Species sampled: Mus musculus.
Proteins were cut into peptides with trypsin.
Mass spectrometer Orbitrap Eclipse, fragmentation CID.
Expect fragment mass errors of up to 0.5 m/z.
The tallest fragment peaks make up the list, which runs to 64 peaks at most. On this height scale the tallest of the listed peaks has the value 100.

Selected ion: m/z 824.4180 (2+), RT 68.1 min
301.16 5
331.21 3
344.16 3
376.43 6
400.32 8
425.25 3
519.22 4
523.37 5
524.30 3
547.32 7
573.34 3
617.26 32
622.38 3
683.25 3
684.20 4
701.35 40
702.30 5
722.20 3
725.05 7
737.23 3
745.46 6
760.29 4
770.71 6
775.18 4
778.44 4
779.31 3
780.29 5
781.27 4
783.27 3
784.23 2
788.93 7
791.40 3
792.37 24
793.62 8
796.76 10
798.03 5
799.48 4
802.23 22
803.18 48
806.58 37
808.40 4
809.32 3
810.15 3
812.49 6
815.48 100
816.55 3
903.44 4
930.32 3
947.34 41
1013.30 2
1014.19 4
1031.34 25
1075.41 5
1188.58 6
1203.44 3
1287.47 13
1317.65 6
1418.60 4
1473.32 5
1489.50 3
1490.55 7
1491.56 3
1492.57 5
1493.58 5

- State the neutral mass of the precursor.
  (m/z − 1.00728) × 2 = 1646.821 Da.

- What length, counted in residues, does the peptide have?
  12 residues long.

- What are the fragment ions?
  - b1, 331.21
- y2-17, 344.16
- y4, 573.34
- b4, 617.26
- y5, 701.35
- y5 isotope, 702.30
- b5, 745.46
- precursor-18^2+, 815.48
- y7, 903.44
- b7-17, 930.32
- b7, 947.34
- y8, 1031.34
- b8, 1075.41
- b9, 1188.58
- y10, 1203.44
- b10, 1287.47
- y11, 1317.65

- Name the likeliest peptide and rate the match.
  (tmt)-TNGDQSDQLVWR (prob. 99%)